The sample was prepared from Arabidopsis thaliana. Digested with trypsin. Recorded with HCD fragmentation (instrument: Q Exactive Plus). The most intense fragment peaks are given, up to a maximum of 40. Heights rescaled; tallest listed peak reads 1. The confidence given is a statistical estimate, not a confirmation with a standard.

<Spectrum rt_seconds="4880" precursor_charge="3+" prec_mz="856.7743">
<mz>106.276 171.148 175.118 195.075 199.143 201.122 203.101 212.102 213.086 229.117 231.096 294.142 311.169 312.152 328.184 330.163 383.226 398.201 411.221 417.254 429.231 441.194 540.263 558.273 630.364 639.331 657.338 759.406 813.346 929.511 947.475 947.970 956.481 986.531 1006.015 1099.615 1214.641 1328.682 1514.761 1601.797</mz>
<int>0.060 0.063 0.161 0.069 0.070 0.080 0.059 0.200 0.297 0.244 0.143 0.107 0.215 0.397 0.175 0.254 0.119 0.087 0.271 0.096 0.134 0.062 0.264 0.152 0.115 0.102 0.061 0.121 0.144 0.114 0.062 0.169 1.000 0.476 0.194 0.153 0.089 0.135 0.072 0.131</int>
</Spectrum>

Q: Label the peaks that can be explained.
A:
- y1+, 175.12
- y2+, 417.25
- y4+, 630.36
- y5+, 759.41
- y7+, 929.51
- y8+, 986.53
- y9+, 1099.62
- y10+, 1214.64
- y11+, 1328.68
- y12+, 1514.76
- y13+, 1601.80
- y16++, 956.48
- y17++, 1006.02
- b2+, 231.10
- b3+, 330.16
- b4+, 429.23
- b5+, 558.27
- b6+, 657.34
- y16-H2O++, 947.48
- y16-NH3++, 947.97
- b2-H2O+, 213.09
- b3-H2O+, 312.15
- b4-H2O+, 411.22
- b5-H2O+, 540.26
- b6-H2O+, 639.33
- a2+, 203.10
- internal VV-CO, 171.15
- internal VV, 199.14
- internal TV, 201.12
- internal PN, 212.10
- internal VE, 229.12
- internal VPN, 311.17
- internal VVE, 328.18
- internal PNVS, 398.20

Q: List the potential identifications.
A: ETVVEVPNVSWNDIGGLENVK[GG]R
Conf.: very strong, 99%